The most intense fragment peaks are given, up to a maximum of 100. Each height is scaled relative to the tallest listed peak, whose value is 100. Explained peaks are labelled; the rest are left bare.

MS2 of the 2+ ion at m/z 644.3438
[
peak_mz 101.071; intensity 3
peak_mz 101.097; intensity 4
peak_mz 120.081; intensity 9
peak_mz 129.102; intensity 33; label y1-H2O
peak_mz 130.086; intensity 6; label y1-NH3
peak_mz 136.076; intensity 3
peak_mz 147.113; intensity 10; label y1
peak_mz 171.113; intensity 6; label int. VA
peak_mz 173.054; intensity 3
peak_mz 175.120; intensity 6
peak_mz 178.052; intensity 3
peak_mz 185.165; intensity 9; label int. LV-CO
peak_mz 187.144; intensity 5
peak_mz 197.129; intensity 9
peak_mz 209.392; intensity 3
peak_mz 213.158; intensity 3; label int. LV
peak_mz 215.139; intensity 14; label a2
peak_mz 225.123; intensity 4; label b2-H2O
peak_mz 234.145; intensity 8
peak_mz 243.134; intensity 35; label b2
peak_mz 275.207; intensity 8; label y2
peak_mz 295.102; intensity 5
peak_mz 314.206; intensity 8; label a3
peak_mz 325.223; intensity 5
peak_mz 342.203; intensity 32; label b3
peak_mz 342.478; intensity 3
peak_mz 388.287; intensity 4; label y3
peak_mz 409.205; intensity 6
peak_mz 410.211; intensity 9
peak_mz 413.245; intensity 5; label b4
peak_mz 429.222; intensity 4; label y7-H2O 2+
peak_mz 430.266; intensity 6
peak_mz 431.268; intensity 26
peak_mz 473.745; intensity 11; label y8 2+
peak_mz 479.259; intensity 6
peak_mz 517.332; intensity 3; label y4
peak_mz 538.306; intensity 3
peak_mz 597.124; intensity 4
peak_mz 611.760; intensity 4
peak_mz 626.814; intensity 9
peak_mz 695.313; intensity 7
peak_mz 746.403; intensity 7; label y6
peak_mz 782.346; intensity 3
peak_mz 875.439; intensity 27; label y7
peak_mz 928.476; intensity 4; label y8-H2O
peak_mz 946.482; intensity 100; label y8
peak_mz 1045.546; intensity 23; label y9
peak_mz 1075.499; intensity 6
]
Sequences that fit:
  (fo)-TLVAENDELKK (prob. 0.80)
  T(fo)LVAENDELKK (prob. 0.05)
Observed mass: 1286.673 Da

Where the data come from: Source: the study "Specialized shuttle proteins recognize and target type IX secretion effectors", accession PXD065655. organism=Flavobacterium johnsoniae. Enzyme: trypsin. The spectra were recorded on Q Exactive Plus. Peaks come from MaxQuant's processed lists, in which most multiply charged fragments are given as 1+.